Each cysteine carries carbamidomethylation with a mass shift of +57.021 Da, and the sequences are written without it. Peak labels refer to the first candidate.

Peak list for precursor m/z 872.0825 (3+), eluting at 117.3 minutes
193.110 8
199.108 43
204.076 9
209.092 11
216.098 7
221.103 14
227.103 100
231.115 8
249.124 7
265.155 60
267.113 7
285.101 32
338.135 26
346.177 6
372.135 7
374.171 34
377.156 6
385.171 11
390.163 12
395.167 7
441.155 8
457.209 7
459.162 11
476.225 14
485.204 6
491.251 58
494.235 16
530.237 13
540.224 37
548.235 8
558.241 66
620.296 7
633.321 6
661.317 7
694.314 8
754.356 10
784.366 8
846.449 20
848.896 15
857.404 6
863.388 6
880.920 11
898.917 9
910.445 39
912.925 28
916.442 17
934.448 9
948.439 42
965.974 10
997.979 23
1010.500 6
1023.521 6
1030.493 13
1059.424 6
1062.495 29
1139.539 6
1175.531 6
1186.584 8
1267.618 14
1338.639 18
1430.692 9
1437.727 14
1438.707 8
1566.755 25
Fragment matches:
- internal-EP-28, 199.11
- internal-EP-18, 209.09
- internal-TN, 216.10
- b2-64, 221.10
- internal-EP, 227.10
- y2, 265.16
- b2, 285.10
- b3, 372.14
- internal-PEF, 374.17
- b4-64, 395.17
- b4-18, 441.16
- b4, 459.16
- y4, 491.25
- b5-64, 494.24
- a5, 530.24
- b5-18, 540.22
- b5, 558.24
- y5, 620.30
- b7, 754.36
- b14^2+, 784.37
- b15^2+, 848.90
- b9-64, 910.45
- b16^2+, 912.93
- b17^2+, 948.44
- b18^2+, 997.98
- y9-17, 1030.49
- b19^2+, 1062.50
- b21^2+, 1175.53
- b13, 1430.69
Top hit: HM[Oxidation]SSVPVGYTNLQHEQAVEPEFV - 99%
Modified residues: oxidation on M2
Chemical formula: C115H172N30O38S
Monoisotopic mass: 2613.2170 Da
Explained intensity: 68%
Bonds covered: 13 of 22
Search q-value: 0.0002
From protein: LRRCT domain-containing protein (lron-8, Q9N5D7)
Neutral mass: 2613.226 Da

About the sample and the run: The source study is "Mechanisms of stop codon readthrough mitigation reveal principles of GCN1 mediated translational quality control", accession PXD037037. The study's record names Caenorhabditis elegans and Homo sapiens. The proteins were cleaved with trypsin. Instrument and fragmentation method: Q Exactive HF, HCD.